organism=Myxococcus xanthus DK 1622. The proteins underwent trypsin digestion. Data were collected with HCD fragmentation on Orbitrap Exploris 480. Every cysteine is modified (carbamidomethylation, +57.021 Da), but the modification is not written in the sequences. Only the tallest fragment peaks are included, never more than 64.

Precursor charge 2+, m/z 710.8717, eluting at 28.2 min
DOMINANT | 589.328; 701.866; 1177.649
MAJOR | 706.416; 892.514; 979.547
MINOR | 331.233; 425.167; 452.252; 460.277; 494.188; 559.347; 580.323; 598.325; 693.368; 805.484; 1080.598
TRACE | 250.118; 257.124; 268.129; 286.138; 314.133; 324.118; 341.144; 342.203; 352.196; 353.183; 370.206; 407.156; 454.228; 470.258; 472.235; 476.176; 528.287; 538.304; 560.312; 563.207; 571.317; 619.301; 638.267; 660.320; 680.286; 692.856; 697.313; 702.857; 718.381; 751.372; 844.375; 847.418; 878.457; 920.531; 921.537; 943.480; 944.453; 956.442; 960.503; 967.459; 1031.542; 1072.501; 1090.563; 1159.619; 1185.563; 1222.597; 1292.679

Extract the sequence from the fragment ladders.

The precursor at m/z 710.8717 with charge 2+ has a neutral mass of 1419.729 Da.

y series from the C-terminal end, starting value H2O + H+ (19.018):
y 331.233: +312.215 = tentatively R + R
y 460.277: +129.044 = E
y 559.347: +99.070 = V
y 706.416: +147.069 = F
y 805.484: +99.068 = V
y 892.514: +87.030 = S
y 979.547: +87.033 = S
y 1080.598: +101.051 = T
y 1177.649: +97.051 = P
y 1292.679: +115.030 = D
Taking the last y ion from MH+ leaves 128.06 = Q

The steps fix QDPTSSVFVE<gap 312.215>, where a mass stands for residues that they leave open.

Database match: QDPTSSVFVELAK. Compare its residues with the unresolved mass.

The gap of 312.215 is LAK, calculated 312.216.
The whole peptide comes to 1419.725 Da, against 1419.729 measured.

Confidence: very high, 99%
Assigned peaks:
int(PTS-H2O) 268.129
int(PTS) 286.138
int(DPT) 314.133
b3-NH3 324.118
y3 331.233
b3 341.144
int(VEL) 342.203
b4-NH3 425.167
y4 460.277
y5 559.347
y11-H2O++ 580.323
y11++ 589.328
b7-H2O 697.313
prec-H2O++ 701.866
y6 706.416
y7 805.484
y8 892.514
y9 979.547
b10-H2O 1072.501
y10 1080.598
y11 1177.649
y12 1292.679